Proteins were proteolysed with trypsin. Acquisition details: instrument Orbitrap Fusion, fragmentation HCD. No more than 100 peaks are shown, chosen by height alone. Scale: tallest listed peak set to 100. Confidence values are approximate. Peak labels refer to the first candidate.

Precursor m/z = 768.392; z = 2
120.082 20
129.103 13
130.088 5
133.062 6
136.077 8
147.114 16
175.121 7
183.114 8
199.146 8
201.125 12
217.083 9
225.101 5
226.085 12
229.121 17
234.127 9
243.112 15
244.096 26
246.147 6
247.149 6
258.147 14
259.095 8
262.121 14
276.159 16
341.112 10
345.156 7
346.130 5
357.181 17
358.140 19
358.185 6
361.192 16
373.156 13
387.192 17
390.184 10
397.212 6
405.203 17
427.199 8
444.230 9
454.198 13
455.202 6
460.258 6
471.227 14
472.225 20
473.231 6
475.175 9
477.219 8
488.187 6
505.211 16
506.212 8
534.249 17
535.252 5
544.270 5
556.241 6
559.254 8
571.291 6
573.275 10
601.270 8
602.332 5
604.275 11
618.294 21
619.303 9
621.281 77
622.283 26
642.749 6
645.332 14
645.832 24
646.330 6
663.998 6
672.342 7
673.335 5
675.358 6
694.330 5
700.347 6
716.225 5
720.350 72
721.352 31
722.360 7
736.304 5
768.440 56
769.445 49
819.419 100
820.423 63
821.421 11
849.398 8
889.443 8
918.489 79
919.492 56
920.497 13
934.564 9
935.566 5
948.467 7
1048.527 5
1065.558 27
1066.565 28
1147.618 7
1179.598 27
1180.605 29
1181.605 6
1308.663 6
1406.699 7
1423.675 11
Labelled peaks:
819.419  y7
918.489  y8
621.281  y5
720.350  y6
820.423  y7 13C
919.492  y8 13C
721.352  y6 13C
1180.605  y10 13C
1066.565  y9 13C
1065.558  y9
1179.598  y10
244.096  int(DQ)
622.283  y5 13C
618.294  b5
120.082  imm F
358.140  int(DQN)
357.181  b3
387.192  y3-18
229.121  b2
534.249  y4
405.203  y3
361.192  int(NFV)
505.211  int(DQNF)
147.114  y1
276.159  y2
243.112  int(QN)
262.121  int(NF)
258.147  y2-18
645.332  y11-18^2
471.227  b4
129.103  y1-18
920.497  y8 13C2
454.198  b4-17
201.125  a2
821.421  y7 13C2
390.184  int(QNF)
234.127  int(NF-28)
217.083  int(SE)
475.175  int(SEEE)
199.146  int(VV)
259.095  int(EE)
506.212  int(DQNF) 13C
601.270  b5-17
722.360  y6 13C2
460.258  int(NFVV)
358.185  b3 13C
1181.605  y10 13C2
247.149  int(FV)
455.202  b4-17 13C
535.252  y4 13C
130.088  y1-17
1048.527  y9-17
346.130  int(SEE)
Peptide candidates: {"IDQNFVVVSEEEK": "firm"}
Formula: C67H106N16O25 | Calculated monoisotopic mass: 1534.7515 Da | Share of listed intensity explained: 71% | Bond coverage: 11 of 12 | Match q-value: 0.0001 | Order not shown by the fragments: I1-D2